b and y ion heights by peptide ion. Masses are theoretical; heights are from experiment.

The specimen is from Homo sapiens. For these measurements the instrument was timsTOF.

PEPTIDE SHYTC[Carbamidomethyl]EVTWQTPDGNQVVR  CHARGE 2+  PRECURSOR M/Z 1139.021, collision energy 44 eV
877.351  100 <b7>
985.506  91 <y9>
388.162  87 <b3>
1164.478  72 <b9>
884.458  54 <y8>
672.379  51 <y6>

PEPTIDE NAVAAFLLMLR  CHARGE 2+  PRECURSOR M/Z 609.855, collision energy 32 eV
863.517  100 <y7>
934.554  98 <y8>
532.328  76 <y4>
419.243  73 <y3>
792.480  73 <y6>
645.412  69 <y5>
285.156  63 <b3>
1033.623  30 <y9>

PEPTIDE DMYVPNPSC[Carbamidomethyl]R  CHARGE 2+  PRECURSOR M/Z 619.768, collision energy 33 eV
519.234  100 <y4>
730.330  85 <y6>
410.138  56 <b3>
992.462  33 <y8>
422.182  29 <y3>
829.398  13 <y7>

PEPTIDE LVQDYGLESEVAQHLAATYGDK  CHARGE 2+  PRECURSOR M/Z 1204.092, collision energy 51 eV
1174.585  100 <y11>
319.161  78 <y3>
975.489  70 <y9>
1233.600  58 <b11>
1103.548  52 <y10>
1005.489  51 <b9>
838.430  48 <y8>
482.225  43 <y4>
1134.531  43 <b10>
456.245  40 <b4>
619.309  38 <b5>
1273.654  38 <y12>
725.346  36 <y7>
918.457  36 <b8>
1402.696  32 <y13>
654.309  29 <y6>

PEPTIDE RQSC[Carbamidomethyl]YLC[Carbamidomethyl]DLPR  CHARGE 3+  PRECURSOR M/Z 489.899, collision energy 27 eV
660.313  100 <y5>
500.283  74 <y4>
695.293  62 <b5>
266.618  52 <b4²⁺>
285.167  48 <b2>
330.660  48 <y5²⁺>
348.150  47 <b5²⁺>
385.256  42 <y3>
532.230  40 <b4>
773.397  36 <y6>
272.172  31 <y2>
372.199  31 <b3>
936.461  28 <y7>
1083.435  25 <b8>
592.265  24 <y9²⁺>
808.377  13 <b6>

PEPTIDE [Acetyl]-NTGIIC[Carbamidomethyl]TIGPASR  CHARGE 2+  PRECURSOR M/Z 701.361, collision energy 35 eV
861.425  100 <y8>
541.298  45 <b5>
974.509  42 <y9>
315.130  40 <b3>
1144.614  35 <y11>
258.108  30 <b2>
428.214  30 <b4>
487.262  29 <y5>
1069.535  25 <b10>
600.346  20 <y6>
430.241  19 <y4>
262.151  18 <y2>
701.329  18 <b6>
802.376  14 <b7>
1087.593  12 <y10>
701.394  8 <y7>

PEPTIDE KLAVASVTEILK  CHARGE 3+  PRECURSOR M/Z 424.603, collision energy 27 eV
603.371  100 <y5>
313.223  27 <b3>
702.440  26 <y6>
373.281  25 <y3>
483.329  23 <b5>
789.472  19 <y7>
502.324  19 <y4>
260.197  16 <y2>
770.477  13 <b8>
412.292  11 <b4>
669.429  11 <b7>
570.361  7 <b6>

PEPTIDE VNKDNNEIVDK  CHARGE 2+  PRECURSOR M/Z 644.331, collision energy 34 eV
946.448  100 <y8>
831.421  82 <y7>
361.208  47 <y3>
474.292  40 <y4>
717.378  40 <y6>
262.140  35 <y2>
685.326  30 <b6>
457.241  24 <b4>
814.369  23 <b7>
603.335  20 <y5>
1141.548  17 <b10>
1074.543  15 <y9>
1026.521  11 <b9>
927.453  9 <b8>

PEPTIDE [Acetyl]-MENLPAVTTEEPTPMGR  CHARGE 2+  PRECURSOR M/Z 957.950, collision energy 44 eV
417.144  100 <b3>
530.228  90 <b4>
916.419  74 <y8>
1017.467  72 <y9>
1385.673  61 <y13>
797.386  59 <b7>
1217.583  48 <y11>
1118.515  40 <y10>
787.377  32 <y7>
898.434  30 <b8>
460.234  28 <y4>
658.334  26 <y6>

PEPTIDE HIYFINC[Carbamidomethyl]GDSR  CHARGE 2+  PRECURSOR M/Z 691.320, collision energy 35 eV
251.150  100 <b2>
377.178  67 <y3>
262.151  52 <y2>
434.199  51 <y4>
1244.573  51 <y10>
821.357  50 <y7>
788.409  37 <b6>
594.230  34 <y5>
968.425  31 <y8>
708.273  29 <y6>
1131.489  28 <y9>
414.214  24 <b3>
1120.488  21 <b9>
674.366  13 <b5>

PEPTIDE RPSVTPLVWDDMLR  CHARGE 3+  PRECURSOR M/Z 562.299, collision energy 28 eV
649.297  100 <y5>
534.270  78 <y4>
376.227  75 <b7²⁺>
419.243  74 <y3>
541.309  72 <b5>
572.795  69 <y9²⁺>
440.262  63 <b4>
751.446  50 <b7>
835.377  39 <y6>
850.515  38 <b8>
288.203  35 <y2>
1266.648  32 <b11>
1036.594  25 <b9>
934.445  24 <y7>

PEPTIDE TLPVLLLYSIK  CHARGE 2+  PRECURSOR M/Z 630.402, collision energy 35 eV
948.613  100 <y8>
510.292  82 <y4>
736.460  80 <y6>
1045.666  77 <y9>
623.376  76 <y5>
524.344  74 <b5>
260.197  60 <y2>
347.229  42 <y3>
849.544  34 <y7>

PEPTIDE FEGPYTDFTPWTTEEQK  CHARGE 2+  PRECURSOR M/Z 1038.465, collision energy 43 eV
594.256  100 <b5>
1018.484  91 <y8>
695.304  76 <b6>
275.171  71 <y2>
533.257  70 <y4>
921.431  67 <y7>
735.352  65 <y6>
1155.499  59 <b10>
1266.600  57 <y10>
810.330  54 <b7>
634.304  53 <y5>
404.214  46 <y3>
1381.627  46 <y11>
957.399  43 <b8>
1119.532  37 <y9>
1543.674  34 <b13>
1672.717  33 <b14>
1442.626  31 <b12>
1482.675  31 <y12>
1058.447  26 <b9>

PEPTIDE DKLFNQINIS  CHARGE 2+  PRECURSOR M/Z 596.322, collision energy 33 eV
746.383  100 <b6>
973.510  89 <b8>
688.362  61 <y6>
618.325  47 <b5>
859.467  42 <b7>
219.134  39 <y2>
357.213  39 <b3>
948.515  34 <y8>
504.282  29 <b4>